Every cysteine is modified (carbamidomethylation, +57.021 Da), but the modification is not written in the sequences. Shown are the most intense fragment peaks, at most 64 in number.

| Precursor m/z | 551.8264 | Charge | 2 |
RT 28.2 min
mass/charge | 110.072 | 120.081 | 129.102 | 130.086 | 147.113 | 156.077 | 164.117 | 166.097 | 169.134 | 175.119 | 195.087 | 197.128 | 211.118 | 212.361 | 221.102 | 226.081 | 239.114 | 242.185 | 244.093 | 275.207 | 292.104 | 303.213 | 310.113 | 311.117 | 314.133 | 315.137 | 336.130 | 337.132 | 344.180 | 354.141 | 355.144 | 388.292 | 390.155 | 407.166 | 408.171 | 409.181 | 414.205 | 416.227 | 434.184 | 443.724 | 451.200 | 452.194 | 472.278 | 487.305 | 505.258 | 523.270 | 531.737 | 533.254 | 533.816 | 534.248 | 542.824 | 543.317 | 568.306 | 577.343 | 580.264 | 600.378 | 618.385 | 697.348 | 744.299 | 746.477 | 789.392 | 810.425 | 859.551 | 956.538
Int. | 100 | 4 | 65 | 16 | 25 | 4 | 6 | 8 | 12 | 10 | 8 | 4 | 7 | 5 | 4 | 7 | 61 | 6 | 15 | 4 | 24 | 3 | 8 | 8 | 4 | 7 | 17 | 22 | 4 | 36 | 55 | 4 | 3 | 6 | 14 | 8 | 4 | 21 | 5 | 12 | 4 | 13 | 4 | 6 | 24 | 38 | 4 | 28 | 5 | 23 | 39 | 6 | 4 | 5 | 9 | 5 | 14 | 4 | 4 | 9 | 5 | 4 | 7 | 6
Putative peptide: ENLKTELKK
Est. probability: 99%
Mods: none
Elemental formula: C48H87N13O16
Precursor error: -1.0 ppm
Bonds covered: 7 of 8
Source protein: B-cell receptor-associated protein 29 (Bcap29, Q61334)
Location: 184-192
Stretches of unproven order: T5-E6
Peak labels: 129.102 = y1-H2O | 130.086 = y1-NH3 | 147.113 = y1 | 226.081 = b2-H2O | 244.093 = b2 | 275.207 = y2 | 388.292 = y3 | 487.305 = y8^2 | 542.824 = precursor-H2O^2 | 543.317 = precursor-NH3^2 | 568.306 = b5-H2O | 618.385 = y5 | 697.348 = b6-H2O | 746.477 = y6 | 956.538 = b8

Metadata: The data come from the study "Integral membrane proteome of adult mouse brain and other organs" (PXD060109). Organism of origin: Mus musculus. The sample: genotype: wild type; material: skeletal muscle; extract: integral membrane fraction (carbonate-extracted); time: adult. The digesting enzyme was trypsin.